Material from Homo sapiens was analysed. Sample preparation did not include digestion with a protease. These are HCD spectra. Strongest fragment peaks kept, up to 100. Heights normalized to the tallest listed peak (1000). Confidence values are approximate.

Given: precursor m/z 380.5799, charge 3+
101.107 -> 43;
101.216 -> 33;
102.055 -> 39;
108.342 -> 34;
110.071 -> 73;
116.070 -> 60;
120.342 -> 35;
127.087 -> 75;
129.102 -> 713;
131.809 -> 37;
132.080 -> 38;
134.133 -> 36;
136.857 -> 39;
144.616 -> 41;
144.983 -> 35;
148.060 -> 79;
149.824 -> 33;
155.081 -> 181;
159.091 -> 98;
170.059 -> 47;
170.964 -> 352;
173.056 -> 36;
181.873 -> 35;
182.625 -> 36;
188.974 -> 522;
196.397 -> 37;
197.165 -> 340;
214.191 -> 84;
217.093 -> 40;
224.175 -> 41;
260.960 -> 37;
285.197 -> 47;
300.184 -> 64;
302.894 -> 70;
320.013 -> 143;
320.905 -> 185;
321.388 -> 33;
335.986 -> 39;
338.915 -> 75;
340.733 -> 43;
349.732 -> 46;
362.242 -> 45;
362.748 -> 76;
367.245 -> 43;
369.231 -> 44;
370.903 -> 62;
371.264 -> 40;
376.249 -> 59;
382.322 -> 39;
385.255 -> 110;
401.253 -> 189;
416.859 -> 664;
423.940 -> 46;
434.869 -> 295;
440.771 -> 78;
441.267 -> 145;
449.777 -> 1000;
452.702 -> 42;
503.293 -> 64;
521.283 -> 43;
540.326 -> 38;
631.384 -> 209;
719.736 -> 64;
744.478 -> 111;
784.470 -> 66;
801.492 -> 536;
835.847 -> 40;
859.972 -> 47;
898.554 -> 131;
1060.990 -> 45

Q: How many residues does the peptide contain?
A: 10 residues in total.

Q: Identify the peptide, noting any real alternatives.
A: KIPGLKRKAE
Chance of being right: 99%

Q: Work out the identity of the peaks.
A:
101.107,a1
102.055,Imm-E
148.060,y1
214.191,a2
224.175,b2-18
401.253,y7^2
440.771,y8-18^2
441.267,y8-17^2
449.777,y8^2
503.293,y4
631.384,y5
744.478,y6
784.470,y7-17
801.492,y7
898.554,y8

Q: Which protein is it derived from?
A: Reticulon-4 (RTN4, Q9NQC3), residues 1183 to 1192.

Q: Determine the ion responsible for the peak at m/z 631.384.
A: The annotation at m/z 631.384 is y5, which stands for the last 5 residues (KRKAE), charge 1+.